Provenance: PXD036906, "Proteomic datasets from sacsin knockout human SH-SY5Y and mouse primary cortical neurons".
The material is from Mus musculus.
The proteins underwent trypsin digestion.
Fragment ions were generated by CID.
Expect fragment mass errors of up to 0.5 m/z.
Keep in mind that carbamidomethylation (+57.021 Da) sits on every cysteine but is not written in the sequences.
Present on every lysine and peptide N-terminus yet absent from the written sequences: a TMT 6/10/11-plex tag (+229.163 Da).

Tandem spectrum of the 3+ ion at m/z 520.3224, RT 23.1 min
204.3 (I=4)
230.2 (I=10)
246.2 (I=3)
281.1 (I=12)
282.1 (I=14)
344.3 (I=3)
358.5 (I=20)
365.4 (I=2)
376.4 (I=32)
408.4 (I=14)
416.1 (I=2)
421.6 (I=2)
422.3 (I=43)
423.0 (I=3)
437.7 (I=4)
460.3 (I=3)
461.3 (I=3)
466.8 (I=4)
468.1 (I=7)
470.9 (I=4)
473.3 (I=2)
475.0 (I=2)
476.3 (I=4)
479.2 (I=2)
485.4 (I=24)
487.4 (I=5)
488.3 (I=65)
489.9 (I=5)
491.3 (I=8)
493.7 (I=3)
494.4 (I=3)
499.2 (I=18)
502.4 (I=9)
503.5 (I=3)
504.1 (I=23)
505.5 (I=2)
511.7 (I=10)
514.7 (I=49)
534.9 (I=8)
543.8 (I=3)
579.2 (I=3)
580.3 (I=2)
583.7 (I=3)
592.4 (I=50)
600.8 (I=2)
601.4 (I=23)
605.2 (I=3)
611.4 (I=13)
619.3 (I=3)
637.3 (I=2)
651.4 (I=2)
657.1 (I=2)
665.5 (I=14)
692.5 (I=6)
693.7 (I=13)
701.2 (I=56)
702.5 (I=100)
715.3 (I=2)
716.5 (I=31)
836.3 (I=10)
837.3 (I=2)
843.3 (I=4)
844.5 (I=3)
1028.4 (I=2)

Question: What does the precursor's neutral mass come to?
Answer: It is 1557.945 Da, since (m/z − 1.00728) × 3 gives that value.

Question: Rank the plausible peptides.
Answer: QKQPQDK, 99%

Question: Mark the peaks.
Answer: 246.2 y2++; 376.4 y1+; 422.3 b3++; 470.9 b4++; 473.3 y2-H2O+; 491.3 y2+; 514.7 precursor-H2O+++; 534.9 b5++; 592.4 b6++; 601.4 y6++ or y3-H2O+; 619.3 y3+; 716.5 y4+

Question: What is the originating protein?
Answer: Ankyrin-2 (Ank2, Q8C8R3), residues 1978 to 1984.

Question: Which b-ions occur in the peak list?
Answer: b3, b4, b5 and b6.